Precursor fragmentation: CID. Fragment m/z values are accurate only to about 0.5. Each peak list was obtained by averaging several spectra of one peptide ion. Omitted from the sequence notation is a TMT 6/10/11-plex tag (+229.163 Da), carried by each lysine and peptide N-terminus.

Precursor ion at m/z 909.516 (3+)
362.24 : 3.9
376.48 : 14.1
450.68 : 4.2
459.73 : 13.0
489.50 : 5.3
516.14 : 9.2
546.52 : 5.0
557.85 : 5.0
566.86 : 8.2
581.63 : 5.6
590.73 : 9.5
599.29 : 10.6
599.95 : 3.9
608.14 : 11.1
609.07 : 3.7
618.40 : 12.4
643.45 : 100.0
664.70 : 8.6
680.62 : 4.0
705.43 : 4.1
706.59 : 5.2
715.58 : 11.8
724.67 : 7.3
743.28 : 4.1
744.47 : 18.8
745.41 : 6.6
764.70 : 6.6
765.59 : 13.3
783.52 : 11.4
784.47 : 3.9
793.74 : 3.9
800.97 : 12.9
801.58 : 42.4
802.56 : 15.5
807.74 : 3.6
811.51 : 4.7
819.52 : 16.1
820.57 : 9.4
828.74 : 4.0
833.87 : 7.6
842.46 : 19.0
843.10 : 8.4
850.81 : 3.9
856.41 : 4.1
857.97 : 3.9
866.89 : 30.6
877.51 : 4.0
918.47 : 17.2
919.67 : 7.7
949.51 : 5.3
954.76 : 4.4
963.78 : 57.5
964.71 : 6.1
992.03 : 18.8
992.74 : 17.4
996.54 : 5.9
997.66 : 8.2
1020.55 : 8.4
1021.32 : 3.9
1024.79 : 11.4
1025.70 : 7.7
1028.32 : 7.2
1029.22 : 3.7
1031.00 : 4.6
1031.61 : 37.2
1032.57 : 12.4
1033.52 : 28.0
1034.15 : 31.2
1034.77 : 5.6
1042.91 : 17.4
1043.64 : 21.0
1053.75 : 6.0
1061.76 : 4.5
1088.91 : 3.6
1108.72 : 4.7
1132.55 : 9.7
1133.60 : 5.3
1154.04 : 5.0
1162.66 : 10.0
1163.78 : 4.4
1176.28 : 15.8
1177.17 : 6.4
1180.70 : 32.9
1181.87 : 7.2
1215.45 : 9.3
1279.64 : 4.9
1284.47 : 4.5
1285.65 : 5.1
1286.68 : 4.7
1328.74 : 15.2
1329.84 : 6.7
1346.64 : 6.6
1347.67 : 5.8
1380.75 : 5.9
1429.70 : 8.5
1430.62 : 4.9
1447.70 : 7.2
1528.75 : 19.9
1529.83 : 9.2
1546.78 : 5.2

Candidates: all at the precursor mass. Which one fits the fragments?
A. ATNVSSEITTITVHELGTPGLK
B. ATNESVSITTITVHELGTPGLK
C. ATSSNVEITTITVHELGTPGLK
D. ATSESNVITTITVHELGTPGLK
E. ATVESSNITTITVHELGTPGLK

D

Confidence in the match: almost certain
Labelled peaks: 459.73 [b7^2] | 546.52 [y3] | 566.86 [b9^2] | 618.40 [b4] | 643.45 [y4] | 705.43 [b5] | 715.58 [b12-18^2] | 744.47 [y5] | 745.41 [y5 iso1] | 783.52 [y6-18] | 801.58 [y6] | 802.56 [y6 iso1] | 819.52 [b6] | 820.57 [b6 iso1] | 842.46 [b14^2] | 918.47 [b7] | 963.78 [b16^2] | 992.03 [b17^2] | 1031.61 [b8] | 1032.57 [b8 iso1] | 1033.52 [b18-18^2] | 1042.91 [b18^2] | 1043.64 [y8] | 1132.55 [b9] | 1133.60 [b9 iso1] | 1162.66 [y9-18] | 1163.78 [y9-18 iso1] | 1176.28 [b21^2] | 1180.70 [y9] | 1181.87 [y9 iso1] | 1328.74 [b11-18] | 1329.84 [b11-18 iso1] | 1380.75 [y11]